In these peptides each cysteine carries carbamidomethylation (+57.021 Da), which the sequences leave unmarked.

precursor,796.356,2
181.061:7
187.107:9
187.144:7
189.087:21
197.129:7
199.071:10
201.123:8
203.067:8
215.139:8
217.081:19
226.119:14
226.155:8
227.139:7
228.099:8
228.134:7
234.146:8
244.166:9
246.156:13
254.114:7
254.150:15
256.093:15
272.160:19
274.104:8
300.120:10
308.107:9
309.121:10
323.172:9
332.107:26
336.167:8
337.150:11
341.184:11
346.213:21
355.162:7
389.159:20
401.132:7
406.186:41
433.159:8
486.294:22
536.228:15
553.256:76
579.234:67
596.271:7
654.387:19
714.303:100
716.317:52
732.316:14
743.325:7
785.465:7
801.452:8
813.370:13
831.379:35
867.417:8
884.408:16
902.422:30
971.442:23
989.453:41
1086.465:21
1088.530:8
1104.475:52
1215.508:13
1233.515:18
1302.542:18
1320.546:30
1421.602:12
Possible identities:
1) SLASEDSAVYYCAR (0.99)
Formula: C67H102N18O25S
Monoisotopic mass: 1590.6984 Da
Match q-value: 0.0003
Precursor neutral mass: 1590.697 Da
Interpreted peaks:
181.061:7 "?"
187.107:9 "?"
187.144:7 "?"
189.087:21 "?"
197.129:7 "?"
199.071:10 "?"
201.123:8 "b2"
203.067:8 "?"
215.139:8 "?"
217.081:19 "?"
226.119:14 "?"
226.155:8 "?"
227.139:7 "?"
228.099:8 "?"
228.134:7 "?"
234.146:8 "?"
244.166:9 "a3"
246.156:13 "y2"
254.114:7 "?"
254.150:15 "b3-H2O"
256.093:15 "DSA-H2O internal"
272.160:19 "b3"
274.104:8 "DSA internal"
300.120:10 "?"
308.107:9 "?"
309.121:10 "?"
323.172:9 "?"
332.107:26 "SED internal"
336.167:8 "?"
337.150:11 "?"
341.184:11 "b4-H2O"
346.213:21 "?"
355.162:7 "?"
389.159:20 "y3-NH3"
401.132:7 "?"
406.186:41 "y3"
433.159:8 "?"
486.294:22 "?"
536.228:15 "?"
553.256:76 "?"
579.234:67 "?"
596.271:7 "?"
654.387:19 "?"
714.303:100 "?"
716.317:52 "?"
732.316:14 "y5"
743.325:7 "b8-H2O"
785.465:7 "?"
801.452:8 "?"
813.370:13 "?"
831.379:35 "y6"
867.417:8 "?"
884.408:16 "?"
902.422:30 "y7"
971.442:23 "y8-H2O"
989.453:41 "y8"
1086.465:21 "y9-H2O"
1088.530:8 "?"
1104.475:52 "y9"
1215.508:13 "y10-H2O"
1233.515:18 "y10"
1302.542:18 "y11-H2O"
1320.546:30 "y11"
1421.602:12 "?"

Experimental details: The digesting enzyme was trypsin. Instrument = Q Exactive; fragmentation = HCD.